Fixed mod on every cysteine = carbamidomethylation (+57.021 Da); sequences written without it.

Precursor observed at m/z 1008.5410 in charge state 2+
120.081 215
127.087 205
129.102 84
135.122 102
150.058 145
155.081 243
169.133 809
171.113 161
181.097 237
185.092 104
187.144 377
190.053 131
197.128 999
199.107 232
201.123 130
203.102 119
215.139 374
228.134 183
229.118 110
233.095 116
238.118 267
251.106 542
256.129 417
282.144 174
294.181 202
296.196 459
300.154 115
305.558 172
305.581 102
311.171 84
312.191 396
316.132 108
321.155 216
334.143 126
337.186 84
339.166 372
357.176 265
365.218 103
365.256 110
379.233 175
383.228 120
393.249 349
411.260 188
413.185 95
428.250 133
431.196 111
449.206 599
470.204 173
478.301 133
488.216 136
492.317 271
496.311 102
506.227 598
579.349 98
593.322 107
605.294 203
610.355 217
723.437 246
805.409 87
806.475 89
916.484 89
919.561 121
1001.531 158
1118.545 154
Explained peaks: y1 +M = 150.058; y2 +T = 251.106; y4 +PT = 449.206; y5 +G = 506.227; y6 +V = 605.294; b2 +TL = 215.139; b3 +P = 312.191; b4 +V = 411.260; y2-18 = 233.095; y3-18 = 334.143; y4-18 = 431.196; y5-18 = 488.216; b2-18 = 197.128; b3-18 = 294.181; b4-18 = 393.249; a2 = 187.144; internal GPT-18 = 238.118; internal GPT = 256.129; internal PTT-18 = 282.144; internal VPV = 296.196; internal PTT = 300.154; internal GPTT = 357.176; internal PVVS = 383.228; internal SLNI = 428.250; internal PVPVV = 492.317; internal PVVSL = 496.311; internal PVPVVS = 579.349; internal PVVSLN = 610.355
Leading candidate: TLPVPVVSLNIYDVGPTTM [90%]
Modified residues: none
Theoretical neutral mass: 2015.0649 Da
Precursor error: +1.3 ppm
Intensity explained: 57%
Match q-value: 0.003
Source protein: Collagen alpha-1(XII) chain (Col12a1, Q60847)
Protein's organism: Mus musculus
Precursor neutral mass: 2015.067 Da
Order not fixed by the main ion series: T1-L2, P5-D13, P16-T17

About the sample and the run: In terms of species, the sample is from Mus musculus. Experimental condition: treatment: pulsed SILAC heavy lysine diet. The proteins underwent trypsin digestion. Fragmentation mode: HCD.